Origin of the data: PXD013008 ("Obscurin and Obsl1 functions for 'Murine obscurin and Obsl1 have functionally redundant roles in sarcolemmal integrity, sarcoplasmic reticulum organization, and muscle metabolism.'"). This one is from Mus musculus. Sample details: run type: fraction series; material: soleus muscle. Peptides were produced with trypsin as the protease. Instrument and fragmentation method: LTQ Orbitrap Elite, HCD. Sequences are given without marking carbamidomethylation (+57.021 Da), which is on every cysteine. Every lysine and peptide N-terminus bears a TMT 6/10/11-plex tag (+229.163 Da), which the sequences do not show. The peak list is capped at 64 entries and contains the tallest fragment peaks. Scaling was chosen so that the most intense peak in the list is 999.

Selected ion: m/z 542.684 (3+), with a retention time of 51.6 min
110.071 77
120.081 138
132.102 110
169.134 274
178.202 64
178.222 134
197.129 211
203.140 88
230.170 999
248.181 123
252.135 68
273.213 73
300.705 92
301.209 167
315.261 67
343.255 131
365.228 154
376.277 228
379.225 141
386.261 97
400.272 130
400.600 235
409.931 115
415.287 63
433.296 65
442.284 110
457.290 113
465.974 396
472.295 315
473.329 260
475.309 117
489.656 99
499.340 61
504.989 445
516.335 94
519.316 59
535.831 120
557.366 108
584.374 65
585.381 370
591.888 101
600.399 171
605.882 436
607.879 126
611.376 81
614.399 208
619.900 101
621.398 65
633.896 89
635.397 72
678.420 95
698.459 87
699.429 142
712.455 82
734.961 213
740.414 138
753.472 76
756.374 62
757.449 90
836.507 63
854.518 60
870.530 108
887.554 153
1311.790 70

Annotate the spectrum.
132.10,y1
203.14,y2
230.17,tag ion
315.26,a1
343.26,b1
379.23,b4^2+
600.40,a3
605.88,b6-NH3^2+
611.38,b3-NH3
614.40,b6^2+
633.90,y9-NH3^2+
712.46,b8^2+
740.41,b4-NH3
757.45,b4
870.53,b5

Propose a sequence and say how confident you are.
LREELKPVAL
Conf.: 0.98
Alternative assignments: nothing close

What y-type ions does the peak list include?
y1 and y2.

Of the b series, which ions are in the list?
b1, b4, b5, b6 and b8.

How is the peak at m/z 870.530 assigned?
The identity of the m/z 870.530 peak is b5: the first 5 residues (LREEL), charge 1+.

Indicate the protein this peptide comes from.
Lipoamide acyltransferase component of branched-chain alpha-keto acid dehydrogenase complex, mitochondrial (Dbt, P53395), residues 290 to 299.